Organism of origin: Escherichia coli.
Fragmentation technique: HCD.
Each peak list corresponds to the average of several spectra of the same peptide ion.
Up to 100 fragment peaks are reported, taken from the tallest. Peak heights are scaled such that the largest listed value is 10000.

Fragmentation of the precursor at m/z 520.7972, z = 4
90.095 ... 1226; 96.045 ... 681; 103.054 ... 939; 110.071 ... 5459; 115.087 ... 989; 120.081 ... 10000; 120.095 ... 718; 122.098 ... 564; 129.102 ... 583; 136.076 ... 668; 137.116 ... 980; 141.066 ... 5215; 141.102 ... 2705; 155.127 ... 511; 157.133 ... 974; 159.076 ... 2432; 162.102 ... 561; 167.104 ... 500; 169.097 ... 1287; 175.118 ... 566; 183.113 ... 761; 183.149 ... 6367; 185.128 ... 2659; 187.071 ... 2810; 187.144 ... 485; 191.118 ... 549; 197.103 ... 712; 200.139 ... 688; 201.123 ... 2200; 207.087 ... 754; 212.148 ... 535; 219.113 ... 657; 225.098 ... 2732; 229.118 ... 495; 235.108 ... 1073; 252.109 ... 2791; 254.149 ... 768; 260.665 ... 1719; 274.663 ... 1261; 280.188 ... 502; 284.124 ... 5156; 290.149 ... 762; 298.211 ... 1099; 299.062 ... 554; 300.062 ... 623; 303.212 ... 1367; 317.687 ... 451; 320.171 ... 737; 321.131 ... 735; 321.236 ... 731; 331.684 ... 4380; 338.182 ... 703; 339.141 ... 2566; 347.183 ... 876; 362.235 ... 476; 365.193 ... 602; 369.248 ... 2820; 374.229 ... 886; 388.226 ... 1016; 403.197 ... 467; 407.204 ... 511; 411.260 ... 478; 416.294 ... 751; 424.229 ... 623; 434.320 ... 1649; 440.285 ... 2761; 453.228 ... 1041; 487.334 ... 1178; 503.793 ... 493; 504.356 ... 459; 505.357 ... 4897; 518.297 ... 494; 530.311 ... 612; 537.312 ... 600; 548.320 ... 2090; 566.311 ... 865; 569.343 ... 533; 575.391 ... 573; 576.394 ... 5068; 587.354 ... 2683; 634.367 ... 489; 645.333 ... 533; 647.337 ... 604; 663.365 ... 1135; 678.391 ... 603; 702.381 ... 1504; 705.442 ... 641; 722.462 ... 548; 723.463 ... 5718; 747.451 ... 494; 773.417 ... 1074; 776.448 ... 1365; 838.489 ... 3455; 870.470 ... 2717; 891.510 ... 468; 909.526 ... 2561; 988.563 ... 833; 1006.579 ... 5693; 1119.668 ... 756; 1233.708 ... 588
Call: ADLPLLSHNLPADFAALR[Label:13C(6)15N(4)]K[Label:13C(6)15N(2)]
ID confidence: 0.99
Other candidates: none found
Modifications: a heavy SILAC label on R18 and a heavy SILAC label on K19 | Calculated monoisotopic mass: 2079.1596 Da | Intensity explained: 45% | Bond coverage: 12 of 18 | Source protein: Threonine synthase (thrC, P00934) | Location: 404-422 | Taxon: Escherichia coli
Assignments:
155.13 → y1
321.24 → y2
434.32 → y3
505.36 → y4
576.39 → y5
723.46 → y6
362.24 → y6 2+
838.49 → y7
909.53 → y8
1006.58 → y9
503.79 → y9 2+
1119.67 → y10
1233.71 → y11
187.07 → b2
137.12 → y1-H2O
280.19 → y5-NH3 2+
891.51 → y8-H2O
988.56 → y9-H2O
159.08 → a2
284.12 → int. PAD
290.15 → int. FAA
320.17 → int. LSH-H2O
321.13 → int. SHN-H2O
338.18 → int. LSH
339.14 → int. SHN
365.19 → int. HNL
411.26 → int. PLLS
548.32 → int. PLLSH
110.07 → immonium H
120.08 → immonium F